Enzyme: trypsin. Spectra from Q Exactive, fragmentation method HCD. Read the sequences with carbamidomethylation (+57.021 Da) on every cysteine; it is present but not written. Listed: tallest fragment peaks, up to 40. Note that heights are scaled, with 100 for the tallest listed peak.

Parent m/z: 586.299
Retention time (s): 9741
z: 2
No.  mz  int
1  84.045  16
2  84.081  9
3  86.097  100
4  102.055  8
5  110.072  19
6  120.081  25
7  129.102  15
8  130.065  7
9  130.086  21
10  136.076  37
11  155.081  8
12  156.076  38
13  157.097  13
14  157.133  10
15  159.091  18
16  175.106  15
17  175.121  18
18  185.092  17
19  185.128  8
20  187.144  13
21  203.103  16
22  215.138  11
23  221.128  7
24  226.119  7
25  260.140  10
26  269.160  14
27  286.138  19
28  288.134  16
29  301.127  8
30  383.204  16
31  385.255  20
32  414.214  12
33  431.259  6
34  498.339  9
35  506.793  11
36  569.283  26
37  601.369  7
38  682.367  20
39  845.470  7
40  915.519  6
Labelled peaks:
mz,ion
156.076,y1 +H
269.160,y2 +L
383.204,y3 +N
569.283,y4 +W
682.367,y5 +I
203.103,b2 +TT
185.092,b2-H2O
286.138,b3-H2O
175.106,a2
260.140,int(TW-CO)
288.134,int(TW)
301.127,int(WN)
414.214,int(IWN)
86.097,imm L/I
110.072,imm H
159.091,imm W
Proposed peptide: TTTWIWNLH (99%)
Theoretical neutral mass: 1170.5822 Da
Explained intensity: 55%
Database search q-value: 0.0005
Measured neutral mass: 1170.583 Da
Stretches of unproven order: T3-W4